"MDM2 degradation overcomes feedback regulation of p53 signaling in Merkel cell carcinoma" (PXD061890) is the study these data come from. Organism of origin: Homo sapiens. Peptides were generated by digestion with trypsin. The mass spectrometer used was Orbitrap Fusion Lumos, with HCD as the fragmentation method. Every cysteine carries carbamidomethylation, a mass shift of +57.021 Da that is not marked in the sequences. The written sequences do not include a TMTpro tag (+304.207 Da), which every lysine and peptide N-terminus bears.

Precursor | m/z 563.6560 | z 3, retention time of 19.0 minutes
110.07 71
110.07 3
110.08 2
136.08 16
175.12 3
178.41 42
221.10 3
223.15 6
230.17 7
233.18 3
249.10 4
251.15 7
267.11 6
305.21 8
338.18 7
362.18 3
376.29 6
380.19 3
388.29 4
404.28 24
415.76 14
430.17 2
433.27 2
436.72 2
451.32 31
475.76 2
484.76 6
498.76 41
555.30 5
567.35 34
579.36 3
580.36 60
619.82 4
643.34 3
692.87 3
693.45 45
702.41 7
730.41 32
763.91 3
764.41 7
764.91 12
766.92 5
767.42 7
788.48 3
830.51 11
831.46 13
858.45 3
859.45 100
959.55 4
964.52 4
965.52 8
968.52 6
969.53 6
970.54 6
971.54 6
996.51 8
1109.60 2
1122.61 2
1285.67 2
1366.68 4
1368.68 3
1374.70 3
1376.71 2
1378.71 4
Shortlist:
1. VYYEHLEK, 0.99
Molecular formula: C67[13C]14H123N13[15N]4O21; Theoretical neutral mass: 1687.9431 Da; Bond coverage: 7 of 7; Protein: Small subunit processome component 20 homolog (UTP20, O75691); Taxon: Homo sapiens
Ions assigned:
110.07 71 imm H
110.07 3 unknown
110.08 2 unknown
136.08 16 imm Y
175.12 3 unknown
178.41 42 unknown
221.10 3 unknown
223.15 6 internal-HL-CO
230.17 7 unknown
233.18 3 unknown
249.10 4 internal-EH-H2O
251.15 7 internal-HL
267.11 6 internal-EH
305.21 8 cleaved tag
338.18 7 unknown
362.18 3 internal-EHL-H2O
376.29 6 a1
380.19 3 internal-EHL
388.29 4 unknown
404.28 24 b1
415.76 14 y4²⁺
430.17 2 internal-YEH
433.27 2 unknown
436.72 2 unknown
451.32 31 y1
475.76 2 unknown
484.76 6 unknown
498.76 41 b5²⁺
555.30 5 b6²⁺
567.35 34 b2
579.36 3 unknown
580.36 60 y2
619.82 4 b7²⁺
643.34 3 y7²⁺
692.87 3 unknown
693.45 45 y3
702.41 7 a3
730.41 32 b3
763.91 3 unknown
764.41 7 unknown
764.91 12 unknown
766.92 5 unknown
767.42 7 unknown
788.48 3 unknown
830.51 11 y4
831.46 13 a4
858.45 3 unknown
859.45 100 b4
959.55 4 y5
964.52 4 unknown
965.52 8 unknown
968.52 6 unknown
969.53 6 unknown
970.54 6 unknown
971.54 6 unknown
996.51 8 b5
1109.60 2 b6
1122.61 2 y6
1285.67 2 y7
1366.68 4 unknown
1368.68 3 unknown
1374.70 3 unknown
1376.71 2 unknown
1378.71 4 unknown